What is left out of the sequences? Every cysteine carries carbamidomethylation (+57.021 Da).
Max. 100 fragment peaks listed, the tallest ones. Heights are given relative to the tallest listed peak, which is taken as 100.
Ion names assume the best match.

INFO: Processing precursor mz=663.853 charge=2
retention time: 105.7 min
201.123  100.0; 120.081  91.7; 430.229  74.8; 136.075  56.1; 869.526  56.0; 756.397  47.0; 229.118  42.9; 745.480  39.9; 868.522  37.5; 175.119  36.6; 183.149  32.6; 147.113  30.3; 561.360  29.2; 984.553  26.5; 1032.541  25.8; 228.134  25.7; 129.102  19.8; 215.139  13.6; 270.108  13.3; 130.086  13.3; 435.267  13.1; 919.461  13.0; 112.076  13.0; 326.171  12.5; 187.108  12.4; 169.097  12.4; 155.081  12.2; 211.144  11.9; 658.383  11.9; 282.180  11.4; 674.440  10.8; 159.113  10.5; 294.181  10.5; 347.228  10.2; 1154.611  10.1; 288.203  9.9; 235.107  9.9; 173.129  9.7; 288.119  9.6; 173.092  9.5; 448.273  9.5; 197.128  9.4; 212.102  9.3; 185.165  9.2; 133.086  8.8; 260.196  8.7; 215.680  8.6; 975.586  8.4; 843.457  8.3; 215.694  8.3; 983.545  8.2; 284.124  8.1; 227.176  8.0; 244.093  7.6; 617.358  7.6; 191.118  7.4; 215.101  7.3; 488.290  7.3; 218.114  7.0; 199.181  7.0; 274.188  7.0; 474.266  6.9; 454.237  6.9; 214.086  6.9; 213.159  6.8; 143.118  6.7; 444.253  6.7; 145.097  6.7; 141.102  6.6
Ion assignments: F immonium at 120.081, y7 at 745.480, y1 at 147.113, y5 at 561.360, y1-H2O at 129.102, b3-H2O at 270.108, y1-NH3 at 130.086, b2-H2O at 155.081, y6 at 674.440, y3 at 347.228, y10 at 1154.611, b3 at 288.119, b2 at 173.092, y4 at 448.273, y2 at 260.196, y9-CH4SO at 975.586, a2 at 145.097
Candidate sequences:
#1 ATDFM(ox)AILTSIK - 0.99
PTMs: oxidation on M5 | Formula: C59H99N13O19S | Observed mass: 1325.691 Da | Order not shown by the fragments: A1-T2, F4-M5

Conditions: Protease used: trypsin. MS instrument: Q Exactive HF.